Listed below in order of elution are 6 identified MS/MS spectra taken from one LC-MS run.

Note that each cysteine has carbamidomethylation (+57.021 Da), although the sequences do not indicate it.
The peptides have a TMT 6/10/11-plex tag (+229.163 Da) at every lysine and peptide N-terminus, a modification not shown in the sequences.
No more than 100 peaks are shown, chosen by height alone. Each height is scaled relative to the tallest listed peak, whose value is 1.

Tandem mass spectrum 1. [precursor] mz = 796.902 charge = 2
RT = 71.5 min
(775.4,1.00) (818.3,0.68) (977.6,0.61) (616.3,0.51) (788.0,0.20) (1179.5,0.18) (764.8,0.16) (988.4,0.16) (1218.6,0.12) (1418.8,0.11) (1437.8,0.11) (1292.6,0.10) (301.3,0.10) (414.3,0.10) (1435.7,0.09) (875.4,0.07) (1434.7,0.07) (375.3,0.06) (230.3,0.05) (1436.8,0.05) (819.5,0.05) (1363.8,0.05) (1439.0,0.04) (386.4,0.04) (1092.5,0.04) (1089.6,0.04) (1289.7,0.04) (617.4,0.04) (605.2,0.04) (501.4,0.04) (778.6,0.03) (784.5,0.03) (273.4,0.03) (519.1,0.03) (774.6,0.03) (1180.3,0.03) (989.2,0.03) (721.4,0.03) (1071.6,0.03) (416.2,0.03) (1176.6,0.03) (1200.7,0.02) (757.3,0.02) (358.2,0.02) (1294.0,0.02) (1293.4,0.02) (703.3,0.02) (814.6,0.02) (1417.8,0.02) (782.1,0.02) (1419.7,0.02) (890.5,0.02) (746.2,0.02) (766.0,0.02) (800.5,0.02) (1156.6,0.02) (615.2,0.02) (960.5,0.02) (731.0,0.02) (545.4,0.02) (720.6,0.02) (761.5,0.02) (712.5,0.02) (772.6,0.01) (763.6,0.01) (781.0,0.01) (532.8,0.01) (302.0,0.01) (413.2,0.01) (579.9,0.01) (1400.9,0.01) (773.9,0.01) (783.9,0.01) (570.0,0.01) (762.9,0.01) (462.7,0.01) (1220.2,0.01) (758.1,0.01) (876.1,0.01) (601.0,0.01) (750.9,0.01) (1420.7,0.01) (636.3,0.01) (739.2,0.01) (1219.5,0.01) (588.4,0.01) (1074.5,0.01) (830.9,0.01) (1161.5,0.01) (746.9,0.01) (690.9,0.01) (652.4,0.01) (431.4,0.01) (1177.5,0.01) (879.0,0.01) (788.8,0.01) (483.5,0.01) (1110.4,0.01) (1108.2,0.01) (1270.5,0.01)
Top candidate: ALSDSDGITEAER
Confidence in the match: firm
Monoisotopic mass: 1591.7892 Da | Backbone bonds with an ion: 12 of 12 | Protein's organism: Paratrimastix pyriformis | Order not fixed by the main ion series: none
Peak labels: 375.3 = y3 +AER; 605.2 = y5 +TE; 775.4 = y7 +GI; 977.6 = y9 +SD; 1092.5 = y10 +D; 1179.5 = y11 +S; 1292.6 = y12 +L; 301.3 = b1 +A; 414.3 = b2 +L; 501.4 = b3 +S; 616.3 = b4 +D; 703.3 = b5 +S; 818.3 = b6 +D; 875.4 = b7 +G; 988.4 = b8 +I; 1089.6 = b9 +T; 1218.6 = b10 +E; 1289.7 = b11 +A; 1418.8 = b12 +E; 358.2 = y3-NH3; 1071.6 = b9-H2O; 1200.7 = b10-H2O; 273.4 = a1; 386.4 = a2; 788.0 = precursor-H2O++; 617.4 = b4 iso1; 819.5 = b6 iso1; 1180.3 = y11 iso1; 1219.5 = b10 iso1; 1419.7 = b12 iso1

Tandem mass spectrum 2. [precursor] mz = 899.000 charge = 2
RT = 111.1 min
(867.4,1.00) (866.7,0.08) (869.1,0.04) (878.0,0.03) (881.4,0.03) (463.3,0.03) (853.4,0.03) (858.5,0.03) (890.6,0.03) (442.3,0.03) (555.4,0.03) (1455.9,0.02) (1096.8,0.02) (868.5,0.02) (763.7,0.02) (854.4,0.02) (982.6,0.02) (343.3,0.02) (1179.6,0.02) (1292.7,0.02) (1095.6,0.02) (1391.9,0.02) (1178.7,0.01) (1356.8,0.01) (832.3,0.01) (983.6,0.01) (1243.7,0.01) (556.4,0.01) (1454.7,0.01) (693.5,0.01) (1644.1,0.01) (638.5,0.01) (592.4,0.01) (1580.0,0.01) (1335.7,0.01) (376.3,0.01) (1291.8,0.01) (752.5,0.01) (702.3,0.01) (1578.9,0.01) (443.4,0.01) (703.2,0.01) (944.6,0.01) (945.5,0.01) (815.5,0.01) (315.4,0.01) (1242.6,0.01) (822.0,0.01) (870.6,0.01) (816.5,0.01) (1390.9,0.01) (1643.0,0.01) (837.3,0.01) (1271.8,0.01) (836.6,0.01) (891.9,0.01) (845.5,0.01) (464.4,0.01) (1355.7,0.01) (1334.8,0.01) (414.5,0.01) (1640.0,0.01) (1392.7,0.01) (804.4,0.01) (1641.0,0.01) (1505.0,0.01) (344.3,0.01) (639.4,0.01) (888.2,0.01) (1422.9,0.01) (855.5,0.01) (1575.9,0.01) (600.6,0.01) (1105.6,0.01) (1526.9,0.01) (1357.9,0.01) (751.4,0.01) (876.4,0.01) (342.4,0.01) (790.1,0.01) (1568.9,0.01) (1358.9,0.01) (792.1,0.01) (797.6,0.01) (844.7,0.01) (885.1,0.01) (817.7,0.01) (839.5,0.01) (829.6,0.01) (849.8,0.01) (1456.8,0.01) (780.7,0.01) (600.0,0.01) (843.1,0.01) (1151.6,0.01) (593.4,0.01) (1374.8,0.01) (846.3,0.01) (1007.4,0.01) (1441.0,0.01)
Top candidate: IVLM(ox)LECTESK
Confidence in the match: good
Monoisotopic mass: 1795.9829 Da | Backbone bonds with an ion: 6 of 10 | Protein's organism: Paratrimastix pyriformis | Order not fixed by the main ion series: M4-L5, C7-E9, S10-K11
Peak labels: 463.3 = y2 +SK; 853.4 = y5 +CTE; 982.6 = y6 +E; 343.3 = b1 +I; 442.3 = b2 +V; 555.4 = b3 +L; 443.4 = b2 iso1; 464.4 = y2 iso1; 983.6 = y6 iso1

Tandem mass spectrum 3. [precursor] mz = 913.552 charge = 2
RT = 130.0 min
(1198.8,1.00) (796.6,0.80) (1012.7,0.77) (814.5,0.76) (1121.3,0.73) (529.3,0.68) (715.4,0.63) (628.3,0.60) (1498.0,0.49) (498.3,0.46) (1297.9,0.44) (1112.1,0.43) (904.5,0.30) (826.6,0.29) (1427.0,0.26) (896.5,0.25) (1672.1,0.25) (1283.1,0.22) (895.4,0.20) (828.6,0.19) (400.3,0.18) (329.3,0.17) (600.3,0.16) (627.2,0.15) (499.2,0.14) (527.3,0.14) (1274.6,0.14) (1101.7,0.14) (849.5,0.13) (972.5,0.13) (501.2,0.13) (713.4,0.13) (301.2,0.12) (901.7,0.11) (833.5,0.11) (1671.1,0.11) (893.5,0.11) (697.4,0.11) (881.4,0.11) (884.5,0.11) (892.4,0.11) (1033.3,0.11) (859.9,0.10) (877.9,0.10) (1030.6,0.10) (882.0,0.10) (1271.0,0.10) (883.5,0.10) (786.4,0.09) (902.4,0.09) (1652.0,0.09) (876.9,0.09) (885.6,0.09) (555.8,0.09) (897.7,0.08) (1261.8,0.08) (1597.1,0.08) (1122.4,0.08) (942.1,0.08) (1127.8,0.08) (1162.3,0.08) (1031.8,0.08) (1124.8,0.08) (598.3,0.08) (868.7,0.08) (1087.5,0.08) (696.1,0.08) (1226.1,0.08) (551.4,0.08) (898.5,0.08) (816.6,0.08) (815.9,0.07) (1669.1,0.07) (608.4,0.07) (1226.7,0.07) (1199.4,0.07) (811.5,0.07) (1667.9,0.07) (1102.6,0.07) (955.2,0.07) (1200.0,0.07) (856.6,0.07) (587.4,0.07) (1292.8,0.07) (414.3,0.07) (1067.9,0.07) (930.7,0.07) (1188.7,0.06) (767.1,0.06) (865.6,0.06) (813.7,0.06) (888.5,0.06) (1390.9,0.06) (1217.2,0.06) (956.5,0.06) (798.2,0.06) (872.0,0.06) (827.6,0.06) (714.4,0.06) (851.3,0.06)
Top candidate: VAEVSVVPSAASLVIR
Confidence in the match: firm
Monoisotopic mass: 1825.0876 Da | Backbone bonds with an ion: 9 of 15 | Protein's organism: Paratrimastix pyriformis | Order not fixed by the main ion series: V7-P8, S9-A11, S12-I15
Peak labels: 587.4 = y5; 816.6 = y8 +SAA; 1012.7 = y10 +VP; 1112.1 = y11 +V; 1198.8 = y12 +S; 1297.9 = y13 +V; 1427.0 = y14 +E; 1498.0 = y15 +A; 329.3 = b1 +V; 400.3 = b2 +A; 529.3 = b3 +E; 628.3 = b4 +V; 715.4 = b5 +S; 814.5 = b6 +V; 1652.0 = b15; 697.4 = b5-H2O; 796.6 = b6-H2O; 301.2 = a1; 501.2 = a3; 786.4 = a6; 600.3 = a4 or y12++; 896.5 = y9-NH3 or b7-NH3; 904.5 = precursor-H2O++

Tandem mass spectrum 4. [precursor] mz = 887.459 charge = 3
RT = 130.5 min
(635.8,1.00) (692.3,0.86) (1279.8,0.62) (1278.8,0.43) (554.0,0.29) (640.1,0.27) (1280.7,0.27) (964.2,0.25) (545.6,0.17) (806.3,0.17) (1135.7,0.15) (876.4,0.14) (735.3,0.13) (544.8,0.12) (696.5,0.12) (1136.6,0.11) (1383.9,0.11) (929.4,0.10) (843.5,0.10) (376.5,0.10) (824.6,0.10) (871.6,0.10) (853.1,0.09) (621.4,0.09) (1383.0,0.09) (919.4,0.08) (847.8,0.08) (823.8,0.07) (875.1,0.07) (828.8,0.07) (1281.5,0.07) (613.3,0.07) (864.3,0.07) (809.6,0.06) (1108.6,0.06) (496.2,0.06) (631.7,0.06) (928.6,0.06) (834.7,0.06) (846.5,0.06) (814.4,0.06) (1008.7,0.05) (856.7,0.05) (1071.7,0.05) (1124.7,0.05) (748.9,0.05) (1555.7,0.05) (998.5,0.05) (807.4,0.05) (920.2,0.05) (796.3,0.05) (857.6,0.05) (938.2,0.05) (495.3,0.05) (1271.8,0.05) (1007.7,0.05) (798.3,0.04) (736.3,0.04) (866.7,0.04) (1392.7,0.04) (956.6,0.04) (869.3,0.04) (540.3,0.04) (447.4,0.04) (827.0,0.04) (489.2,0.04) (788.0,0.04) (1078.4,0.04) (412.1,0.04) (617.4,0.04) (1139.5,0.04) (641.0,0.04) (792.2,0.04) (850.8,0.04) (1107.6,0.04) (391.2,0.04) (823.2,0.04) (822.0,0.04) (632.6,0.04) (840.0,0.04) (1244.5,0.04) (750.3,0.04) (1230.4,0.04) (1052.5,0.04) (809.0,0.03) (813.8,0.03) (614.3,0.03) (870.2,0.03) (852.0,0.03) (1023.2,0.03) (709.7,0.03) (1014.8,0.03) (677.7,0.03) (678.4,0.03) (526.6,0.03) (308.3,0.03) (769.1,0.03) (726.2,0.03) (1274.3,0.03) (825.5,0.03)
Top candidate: HM(ox)VPLPSVYIPDFIASEQSER
Confidence in the match: firm
Monoisotopic mass: 2659.3519 Da | Backbone bonds with an ion: 9 of 20 | Protein's organism: Paratrimastix pyriformis | Order not fixed by the main ion series: H1-V3, P4-S7, P11-I14, S16-E17, S19-R21
Peak labels: 391.2 = y3 +SER; 735.3 = y6 +SEQ; 806.3 = y7 +A; 1278.8 = y11; 640.1 = y11++; 696.5 = y12++ +I; 613.3 = b3 +HM(ox)V; 1007.7 = b7; 554.0 = b8++ +V; 635.8 = b9++ +Y; 1383.0 = b10 +I; 692.3 = b10++; 1071.7 = b17++; 1135.7 = b18++ +Q; 614.3 = b3 iso1; 736.3 = y6 iso1; 807.4 = y7 iso1

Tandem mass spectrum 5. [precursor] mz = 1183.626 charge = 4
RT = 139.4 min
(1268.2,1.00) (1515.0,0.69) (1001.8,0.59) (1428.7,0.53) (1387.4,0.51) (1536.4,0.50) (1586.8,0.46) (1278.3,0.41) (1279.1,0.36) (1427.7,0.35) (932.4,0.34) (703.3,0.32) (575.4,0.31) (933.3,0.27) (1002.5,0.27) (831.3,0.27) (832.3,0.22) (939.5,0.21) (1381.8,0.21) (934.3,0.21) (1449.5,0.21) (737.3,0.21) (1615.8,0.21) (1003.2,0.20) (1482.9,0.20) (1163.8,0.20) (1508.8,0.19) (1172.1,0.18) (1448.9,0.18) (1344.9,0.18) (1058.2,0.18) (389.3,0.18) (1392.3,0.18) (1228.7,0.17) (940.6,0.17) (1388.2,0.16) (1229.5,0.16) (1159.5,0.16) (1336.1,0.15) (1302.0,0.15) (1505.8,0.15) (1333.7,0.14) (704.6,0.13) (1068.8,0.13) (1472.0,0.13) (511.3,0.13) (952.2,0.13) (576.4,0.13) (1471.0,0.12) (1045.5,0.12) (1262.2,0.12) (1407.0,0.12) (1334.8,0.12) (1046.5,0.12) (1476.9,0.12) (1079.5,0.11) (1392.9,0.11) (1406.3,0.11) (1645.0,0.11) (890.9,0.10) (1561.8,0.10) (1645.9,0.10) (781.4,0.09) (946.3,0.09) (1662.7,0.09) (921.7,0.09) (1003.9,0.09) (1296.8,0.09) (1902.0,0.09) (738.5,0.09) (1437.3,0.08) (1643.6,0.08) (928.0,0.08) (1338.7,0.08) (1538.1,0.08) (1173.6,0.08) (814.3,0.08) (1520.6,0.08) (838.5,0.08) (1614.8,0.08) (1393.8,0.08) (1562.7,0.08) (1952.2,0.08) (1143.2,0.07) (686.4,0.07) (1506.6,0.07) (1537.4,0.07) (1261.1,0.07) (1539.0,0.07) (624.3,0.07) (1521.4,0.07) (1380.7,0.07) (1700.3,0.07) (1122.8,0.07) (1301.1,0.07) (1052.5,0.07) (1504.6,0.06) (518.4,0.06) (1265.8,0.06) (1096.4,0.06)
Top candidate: APILITTPM(ox)VQSM(ox)KPGSVIVDLASETGGNCQLTQQGETIR
Confidence in the match: firm
Monoisotopic mass: 4730.4699 Da | Backbone bonds with an ion: 22 of 39 | Protein's organism: Paratrimastix pyriformis | Order not fixed by the main ion series: A1-I3, P8-K14, P15-V18, V20-A23, G28-N29, T38-R40
Peak labels: 389.3 = y3 +TIR; 518.4 = y4 +E; 575.4 = y5 +G; 703.3 = y6 +Q; 831.3 = y7 +Q; 932.4 = y8 +T; 1045.5 = y9 +L; 1173.6 = y10 +Q; 1333.7 = y11 +C; 1504.6 = y13 +GN; 1561.8 = y14 +G; 781.4 = y14++; 1662.7 = y15 +T; 511.3 = b3 +API; 624.3 = b4 +L; 737.3 = b5 +I; 838.5 = b6 +T; 939.5 = b7 +T; 1001.8 = b14++; 1172.1 = b18++; 1228.7 = b19++ +I; 1427.7 = b23++; 1471.0 = b24++ +S; 1614.8 = b27++ +ETG; 1700.3 = b29++ +GN; 686.4 = y6-NH3; 814.3 = y7-NH3; 576.4 = y5 iso1; 1334.8 = y11 iso1; 1562.7 = y14 iso1

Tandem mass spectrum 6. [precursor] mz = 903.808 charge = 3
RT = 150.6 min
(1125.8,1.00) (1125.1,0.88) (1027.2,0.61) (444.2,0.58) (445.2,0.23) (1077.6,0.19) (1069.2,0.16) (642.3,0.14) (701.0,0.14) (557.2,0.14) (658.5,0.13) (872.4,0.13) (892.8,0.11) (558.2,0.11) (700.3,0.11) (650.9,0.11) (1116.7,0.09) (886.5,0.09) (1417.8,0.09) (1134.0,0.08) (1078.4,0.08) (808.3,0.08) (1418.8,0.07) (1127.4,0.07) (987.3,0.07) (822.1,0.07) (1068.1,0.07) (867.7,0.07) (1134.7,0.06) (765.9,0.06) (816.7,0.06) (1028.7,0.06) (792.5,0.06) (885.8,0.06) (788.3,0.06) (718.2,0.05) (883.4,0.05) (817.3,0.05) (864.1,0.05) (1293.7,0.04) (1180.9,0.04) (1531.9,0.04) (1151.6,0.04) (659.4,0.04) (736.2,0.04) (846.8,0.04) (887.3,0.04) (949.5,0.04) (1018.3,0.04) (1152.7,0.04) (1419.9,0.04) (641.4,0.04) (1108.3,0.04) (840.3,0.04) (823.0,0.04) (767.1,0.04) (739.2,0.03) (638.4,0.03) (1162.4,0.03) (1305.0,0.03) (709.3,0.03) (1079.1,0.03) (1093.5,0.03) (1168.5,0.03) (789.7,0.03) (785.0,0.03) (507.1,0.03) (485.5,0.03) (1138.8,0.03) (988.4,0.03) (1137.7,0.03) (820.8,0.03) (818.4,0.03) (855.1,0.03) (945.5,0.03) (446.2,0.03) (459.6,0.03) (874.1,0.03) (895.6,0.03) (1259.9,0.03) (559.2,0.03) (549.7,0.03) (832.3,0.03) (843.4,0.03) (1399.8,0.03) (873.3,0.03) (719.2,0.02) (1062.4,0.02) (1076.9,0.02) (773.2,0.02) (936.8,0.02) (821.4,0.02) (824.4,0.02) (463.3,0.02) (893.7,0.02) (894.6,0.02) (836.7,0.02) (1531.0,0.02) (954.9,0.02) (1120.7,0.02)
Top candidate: LEETLATETTVLTEQYTLPDGR
Confidence in the match: good
Monoisotopic mass: 2708.3959 Da | Backbone bonds with an ion: 8 of 21 | Protein's organism: Paratrimastix pyriformis | Order not fixed by the main ion series: L1-A6, T7-E8, T9-V11, L12-E14, P19-R22
Peak labels: 444.2 = y4; 557.2 = y5 +L; 658.5 = y6 +T; 821.4 = y7 +Y; 949.5 = y8 +Q; 886.5 = b6; 1116.7 = b8 +TE; 1417.8 = b11 +TTV; 1134.0 = b18++; 700.3 = b11-H2O++; 1125.1 = b18-H2O++; 872.4 = b14-H2O++ or b14-NH3++; 445.2 = y4 iso1; 659.4 = y6 iso1; 1418.8 = b11 iso1

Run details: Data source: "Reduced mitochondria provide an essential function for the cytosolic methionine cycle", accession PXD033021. Material from Paratrimastix pyriformis was analysed. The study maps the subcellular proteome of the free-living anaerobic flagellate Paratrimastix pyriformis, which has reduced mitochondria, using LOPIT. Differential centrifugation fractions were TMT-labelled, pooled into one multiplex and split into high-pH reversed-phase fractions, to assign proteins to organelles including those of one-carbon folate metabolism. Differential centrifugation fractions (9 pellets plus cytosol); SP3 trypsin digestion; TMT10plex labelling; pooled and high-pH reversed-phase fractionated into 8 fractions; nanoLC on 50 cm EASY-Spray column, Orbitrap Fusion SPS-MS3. Conditions of this sample: material: cells; tmt channels: differential centrifugation subcellular fractions (LOPIT). The digest was prepared with trypsin. Fragment spectra were generated by CID and measured on Orbitrap Fusion. Fragment masses are of low resolution, good to about 0.5 m/z.